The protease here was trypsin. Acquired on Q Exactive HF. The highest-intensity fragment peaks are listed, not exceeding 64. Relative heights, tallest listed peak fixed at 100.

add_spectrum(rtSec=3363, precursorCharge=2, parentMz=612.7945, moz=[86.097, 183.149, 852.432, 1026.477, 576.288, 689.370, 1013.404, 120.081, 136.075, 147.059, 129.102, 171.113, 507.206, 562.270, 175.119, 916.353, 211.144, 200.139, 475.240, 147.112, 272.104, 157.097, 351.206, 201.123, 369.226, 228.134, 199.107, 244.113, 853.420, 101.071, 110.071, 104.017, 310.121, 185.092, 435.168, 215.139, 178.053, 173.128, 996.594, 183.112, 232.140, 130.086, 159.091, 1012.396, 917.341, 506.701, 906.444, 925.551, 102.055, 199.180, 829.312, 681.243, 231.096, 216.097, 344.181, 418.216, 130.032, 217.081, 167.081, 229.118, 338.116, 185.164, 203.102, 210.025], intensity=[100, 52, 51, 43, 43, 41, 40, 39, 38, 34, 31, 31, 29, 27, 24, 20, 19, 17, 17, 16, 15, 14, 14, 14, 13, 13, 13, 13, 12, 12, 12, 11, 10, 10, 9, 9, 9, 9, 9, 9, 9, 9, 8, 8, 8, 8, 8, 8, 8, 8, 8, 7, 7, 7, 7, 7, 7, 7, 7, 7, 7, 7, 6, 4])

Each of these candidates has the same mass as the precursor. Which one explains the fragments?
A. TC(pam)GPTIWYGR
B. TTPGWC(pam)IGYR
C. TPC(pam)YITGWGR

C - TPC(pam)YITGWGR. Per candidate, the matched b and y ions number 4 for A, 3 for B and 10 for C.

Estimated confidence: 90%
Peaks accounted for: immonium L/I 86.10, immonium Y 136.08, immonium W 159.09, a2 171.11, y1 175.12, b2 199.11, internal IT 215.14, y2 232.14, internal PC(pam) 272.10, internal C(pam)Y-CO 310.12, internal C(pam)Y 338.12, y3 418.22, internal PC(pam)Y 435.17, y4 475.24, y9^2 562.27, y5 576.29, y6 689.37, y7 852.43, y8 1026.48